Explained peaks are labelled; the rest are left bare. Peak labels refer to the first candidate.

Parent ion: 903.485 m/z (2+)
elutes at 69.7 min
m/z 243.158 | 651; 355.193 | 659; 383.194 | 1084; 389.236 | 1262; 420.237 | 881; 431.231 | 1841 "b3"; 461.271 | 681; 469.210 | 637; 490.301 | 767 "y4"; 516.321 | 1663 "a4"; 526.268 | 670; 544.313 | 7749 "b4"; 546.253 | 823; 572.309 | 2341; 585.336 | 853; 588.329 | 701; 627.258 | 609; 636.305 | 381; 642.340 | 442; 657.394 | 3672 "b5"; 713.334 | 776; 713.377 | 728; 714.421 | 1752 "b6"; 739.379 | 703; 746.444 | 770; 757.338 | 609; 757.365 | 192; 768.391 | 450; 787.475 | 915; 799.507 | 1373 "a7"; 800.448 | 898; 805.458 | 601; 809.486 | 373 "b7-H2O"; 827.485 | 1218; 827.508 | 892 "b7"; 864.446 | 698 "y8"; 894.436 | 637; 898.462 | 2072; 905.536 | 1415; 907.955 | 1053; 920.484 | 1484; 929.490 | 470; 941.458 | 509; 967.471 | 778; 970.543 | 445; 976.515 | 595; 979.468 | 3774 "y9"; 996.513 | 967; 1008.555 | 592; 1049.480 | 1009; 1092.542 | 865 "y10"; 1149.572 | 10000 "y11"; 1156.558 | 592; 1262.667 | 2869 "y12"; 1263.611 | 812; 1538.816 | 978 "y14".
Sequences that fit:
#1 [Delta:H(2)C(2)]-LQYLLGIDDSTATTLR (90%)
Theoretical neutral mass: 1804.9571 Da
Share of listed intensity explained: 54%
Cleavages seen: 8 of 15
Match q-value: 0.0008
Species: Arabidopsis thaliana
Stretches of unproven order: L1-Q2, D9-A12, T13-R16

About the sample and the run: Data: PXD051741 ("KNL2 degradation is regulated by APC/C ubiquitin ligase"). In terms of species, the sample is from Arabidopsis thaliana. Conditions of this sample: extract: IgG bead affinity purification, in-gel tryptic digest. Protein cleavage by trypsin. The mass spectrometer used for acquisition was maXis.